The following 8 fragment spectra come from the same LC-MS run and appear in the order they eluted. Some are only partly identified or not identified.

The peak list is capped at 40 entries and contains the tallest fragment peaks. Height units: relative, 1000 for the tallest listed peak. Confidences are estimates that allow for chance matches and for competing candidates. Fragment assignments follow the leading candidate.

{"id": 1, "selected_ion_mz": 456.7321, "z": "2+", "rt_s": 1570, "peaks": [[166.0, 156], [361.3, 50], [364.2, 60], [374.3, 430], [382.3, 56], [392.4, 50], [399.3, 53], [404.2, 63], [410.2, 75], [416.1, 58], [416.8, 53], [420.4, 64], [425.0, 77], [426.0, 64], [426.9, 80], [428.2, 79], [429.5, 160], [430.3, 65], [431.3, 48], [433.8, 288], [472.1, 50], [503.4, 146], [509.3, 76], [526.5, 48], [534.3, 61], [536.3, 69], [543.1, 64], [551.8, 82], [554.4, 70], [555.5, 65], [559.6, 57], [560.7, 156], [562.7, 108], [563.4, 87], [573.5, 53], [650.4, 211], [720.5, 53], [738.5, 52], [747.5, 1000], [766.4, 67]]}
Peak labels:
m/z 404.2: y3 +QEK
m/z 503.4: y4 +V
m/z 650.4: y5 +F
m/z 747.5: y6 +P
m/z 374.3: y6 2+
m/z 166.0: b1 +[Formyl]-H
m/z 410.2: b3 +PF
m/z 509.3: b4 +V
m/z 766.4: b6 +QE
m/z 382.3: a3
Possible sequences:
1. [Formyl]-HPFVQEK [high, 90%]
Monoisotopic mass: 911.4501 Da
Intensity explained: 50%

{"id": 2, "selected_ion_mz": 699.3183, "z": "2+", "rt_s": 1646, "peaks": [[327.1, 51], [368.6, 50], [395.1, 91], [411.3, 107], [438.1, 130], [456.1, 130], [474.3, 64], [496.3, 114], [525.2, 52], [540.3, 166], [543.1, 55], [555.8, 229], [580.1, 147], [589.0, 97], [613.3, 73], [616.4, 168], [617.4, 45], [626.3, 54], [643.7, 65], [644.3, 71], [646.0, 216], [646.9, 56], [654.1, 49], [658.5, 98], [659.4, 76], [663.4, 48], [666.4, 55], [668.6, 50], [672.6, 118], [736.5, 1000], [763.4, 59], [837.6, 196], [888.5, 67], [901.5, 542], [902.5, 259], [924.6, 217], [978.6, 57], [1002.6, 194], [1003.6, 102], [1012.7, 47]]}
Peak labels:
m/z 411.3: y3 +HVR
m/z 540.3: y4 +E
m/z 736.5: y6 +PV
m/z 837.6: y7 +T
m/z 924.6: y8 +S
m/z 555.8: y10 2+ +GE
m/z 613.3: y11 2+ +D
m/z 474.3: b5
m/z 327.1: b4-H2O
m/z 456.1: b5-H2O
m/z 543.1: b6-H2O
m/z 644.3: b7-H2O
Possible sequences:
1. [Formyl]-SGDGESTPVEHVR [low, 60%]
2. S[Formyl]GDGESTPVEHVR [very low, 25%]
These differ only in where the modification sits.

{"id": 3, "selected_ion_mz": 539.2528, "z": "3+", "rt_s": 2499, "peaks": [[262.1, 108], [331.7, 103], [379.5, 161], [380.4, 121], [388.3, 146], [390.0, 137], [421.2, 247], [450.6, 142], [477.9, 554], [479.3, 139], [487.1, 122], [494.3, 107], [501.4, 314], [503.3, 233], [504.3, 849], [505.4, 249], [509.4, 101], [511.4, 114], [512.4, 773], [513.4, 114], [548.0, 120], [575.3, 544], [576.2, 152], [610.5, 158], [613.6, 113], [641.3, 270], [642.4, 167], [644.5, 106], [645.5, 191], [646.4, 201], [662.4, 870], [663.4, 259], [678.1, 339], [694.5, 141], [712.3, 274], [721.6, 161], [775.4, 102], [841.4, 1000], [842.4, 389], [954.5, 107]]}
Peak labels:
m/z 262.1: y2 +SR
m/z 504.3: y4 +NQ
m/z 575.3: y5 +A
m/z 662.4: y6 +S
m/z 331.7: y6 2+
m/z 775.4: y7 +L
m/z 388.3: y7 2+
m/z 512.4: b4
m/z 641.3: b5 +E
m/z 712.3: b6 +A
m/z 841.4: b7 +E
m/z 421.2: b7 2+
m/z 954.5: b8 +L
m/z 477.9: b8 2+
m/z 678.1: b12 2+
m/z 721.6: b13 2+ +S
m/z 494.3: b4-H2O
m/z 548.0: b10-H2O 2+
m/z 505.4: y4 isotope
m/z 513.4: b4 isotope
m/z 576.2: y5 isotope
m/z 663.4: y6 isotope
m/z 842.4: b7 isotope
Possible sequences:
1. [Formyl]-HQAFEAELSANQSR [high, 85%]
Monoisotopic mass: 1614.7386 Da
Intensity explained: 75%

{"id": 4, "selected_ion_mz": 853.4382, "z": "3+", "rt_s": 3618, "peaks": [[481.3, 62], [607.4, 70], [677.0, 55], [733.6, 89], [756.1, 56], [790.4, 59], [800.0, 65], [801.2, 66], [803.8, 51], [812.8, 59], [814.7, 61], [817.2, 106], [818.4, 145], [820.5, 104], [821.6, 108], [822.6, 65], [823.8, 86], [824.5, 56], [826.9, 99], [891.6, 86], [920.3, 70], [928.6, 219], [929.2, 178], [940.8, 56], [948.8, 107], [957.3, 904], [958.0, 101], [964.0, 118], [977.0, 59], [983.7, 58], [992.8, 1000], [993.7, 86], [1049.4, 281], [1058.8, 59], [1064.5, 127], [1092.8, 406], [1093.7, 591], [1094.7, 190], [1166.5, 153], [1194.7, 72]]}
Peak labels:
m/z 824.5: y7
m/z 1093.7: y10 +PGD
m/z 928.6: y17 2+
m/z 957.3: y18 2+ +G
m/z 992.8: y19 2+ +A
m/z 1049.4: y20 2+ +I
m/z 1092.8: y21 2+ +S
m/z 1166.5: y22 2+ +F
m/z 1194.7: y23 2+ +G
m/z 677.0: b14 2+
m/z 733.6: b15 2+ +I
m/z 1094.7: y10 isotope
Possible sequences:
1. GLGFSIAGGVGNQH[Carbamidomethyl]IPGDNSIYVTK [very low, 35%]

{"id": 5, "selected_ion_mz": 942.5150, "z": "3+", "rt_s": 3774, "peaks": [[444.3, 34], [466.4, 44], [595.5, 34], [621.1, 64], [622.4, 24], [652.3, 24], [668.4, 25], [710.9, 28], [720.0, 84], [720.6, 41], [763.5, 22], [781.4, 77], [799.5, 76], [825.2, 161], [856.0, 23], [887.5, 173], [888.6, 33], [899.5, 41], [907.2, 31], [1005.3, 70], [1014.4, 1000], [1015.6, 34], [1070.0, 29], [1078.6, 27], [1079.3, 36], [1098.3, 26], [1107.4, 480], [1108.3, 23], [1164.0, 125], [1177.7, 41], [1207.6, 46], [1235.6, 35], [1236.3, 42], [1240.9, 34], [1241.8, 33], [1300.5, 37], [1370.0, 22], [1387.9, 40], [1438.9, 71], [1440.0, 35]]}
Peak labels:
m/z 466.4: y3 +PH[Carbamidomethyl]R
m/z 622.4: y5 +GV
m/z 887.5: y8 +PPA
m/z 444.3: y8 2+
m/z 1438.9: y13
m/z 720.0: y13 2+
m/z 825.2: y15 2+ +PL
m/z 1014.4: y19 2+
m/z 1078.6: y20 2+ +E
m/z 1107.4: y21 2+ +G
m/z 1164.0: y22 2+ +L
m/z 1300.5: y25 2+ +EGS
m/z 799.5: b8
m/z 1177.7: b12
m/z 1387.9: b14 +PL
m/z 1098.3: y21-H2O 2+
m/z 595.5: b6-H2O
m/z 1370.0: b14-H2O
m/z 888.6: y8 isotope
m/z 1440.0: y13 isotope
Possible sequences:
1. LLEGSLGEPAPLPLPTPQQPPAGVPH[Carbamidomethyl]R [moderate, 70%]

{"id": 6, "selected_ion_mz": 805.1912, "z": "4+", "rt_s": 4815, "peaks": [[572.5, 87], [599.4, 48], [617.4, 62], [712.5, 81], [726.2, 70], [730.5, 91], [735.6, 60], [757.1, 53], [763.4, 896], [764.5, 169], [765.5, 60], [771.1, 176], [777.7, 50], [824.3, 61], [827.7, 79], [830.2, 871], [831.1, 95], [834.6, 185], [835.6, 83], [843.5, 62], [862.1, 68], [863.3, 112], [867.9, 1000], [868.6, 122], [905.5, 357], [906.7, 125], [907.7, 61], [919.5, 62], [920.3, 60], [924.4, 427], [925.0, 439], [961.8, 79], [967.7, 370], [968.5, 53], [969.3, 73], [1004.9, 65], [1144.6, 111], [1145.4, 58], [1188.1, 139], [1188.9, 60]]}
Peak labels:
m/z 763.4: y7
m/z 834.6: y8 +A
m/z 905.5: y9 +A
m/z 572.5: y11 2+ +TH
m/z 1188.1: y22 2+
m/z 830.2: y23 3+ +L
m/z 867.9: y24 3+ +L
m/z 924.4: y26 3+ +GL
m/z 617.4: b6
m/z 730.5: b7 +L
m/z 843.5: b8 +L
m/z 712.5: b7-H2O
m/z 764.5: y7 isotope
m/z 835.6: y8 isotope
m/z 906.7: y9 isotope
Possible sequences:
1. FGLEGLLLSPTYLSLRELATHAAPLGSYAR as its M+1 isotope [high, 90%]
Monoisotopic mass: 3215.7343 Da
Intensity explained: 65%

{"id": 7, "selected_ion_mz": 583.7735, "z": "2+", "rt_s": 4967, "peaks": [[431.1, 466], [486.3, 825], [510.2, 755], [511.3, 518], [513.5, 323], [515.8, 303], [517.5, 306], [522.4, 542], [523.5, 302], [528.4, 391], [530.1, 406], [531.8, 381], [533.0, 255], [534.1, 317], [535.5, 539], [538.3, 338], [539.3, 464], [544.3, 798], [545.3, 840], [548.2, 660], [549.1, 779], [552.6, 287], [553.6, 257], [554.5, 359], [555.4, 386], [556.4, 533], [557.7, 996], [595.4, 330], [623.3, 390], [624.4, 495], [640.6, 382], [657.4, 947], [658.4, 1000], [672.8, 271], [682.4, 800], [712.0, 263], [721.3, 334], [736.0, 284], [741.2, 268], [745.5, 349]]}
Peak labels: nothing assigned
Possible sequences: not identified

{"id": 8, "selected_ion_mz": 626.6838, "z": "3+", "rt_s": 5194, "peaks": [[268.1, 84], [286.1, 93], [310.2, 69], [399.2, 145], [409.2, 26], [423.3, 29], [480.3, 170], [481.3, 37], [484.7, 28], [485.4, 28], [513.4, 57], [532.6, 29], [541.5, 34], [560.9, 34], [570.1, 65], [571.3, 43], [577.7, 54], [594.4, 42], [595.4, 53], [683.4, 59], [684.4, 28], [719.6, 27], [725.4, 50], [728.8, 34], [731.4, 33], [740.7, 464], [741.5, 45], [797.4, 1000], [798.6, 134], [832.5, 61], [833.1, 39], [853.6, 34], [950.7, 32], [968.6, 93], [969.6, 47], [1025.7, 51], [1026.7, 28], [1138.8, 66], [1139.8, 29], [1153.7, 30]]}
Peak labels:
m/z 310.2: y2 +YK
m/z 423.3: y3 +L
m/z 480.3: y4 +G
m/z 797.4: y7 +GLF
m/z 1025.7: y9 +DL
m/z 1153.7: y10 +Q
m/z 577.7: y10 2+
m/z 683.4: y12 2+ +VL
m/z 832.5: y15 2+ +ALN
m/z 286.1: b3 +[Formyl]-VSA
m/z 399.2: b4 +L
m/z 725.4: b7 +NVL
m/z 853.6: b8 +Q
m/z 968.6: b9 +D
m/z 541.5: b10 2+ +L
m/z 1138.8: b11 +G
m/z 570.1: b11 2+
m/z 268.1: b3-H2O
m/z 594.4: b6-H2O
m/z 595.4: b6-NH3
m/z 560.9: b11-H2O 2+
m/z 719.6: b14-H2O 2+
m/z 740.7: y13 2+ or y6
m/z 481.3: y4 isotope
m/z 798.6: y7 isotope
m/z 969.6: b9 isotope
m/z 1026.7: y9 isotope
m/z 1139.8: b11 isotope
Possible sequences:
1. [Formyl]-VSALNVLQDLGLFGLYK [moderate, 80%]
2. VS[Formyl]ALNVLQDLGLFGLYK [very low, 10%]
These differ only in where the modification sits.

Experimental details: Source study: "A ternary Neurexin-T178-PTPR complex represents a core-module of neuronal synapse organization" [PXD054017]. The study's record names Mus musculus and Rattus norvegicus. Recorded for this sample: material: brain membrane fraction; treatment: affinity purification with anti-RTN4R; method: Orbitrap Elite, CID top10. The enzyme used for digestion was trypsin. MS2 resolution: low (0.5 m/z tolerance).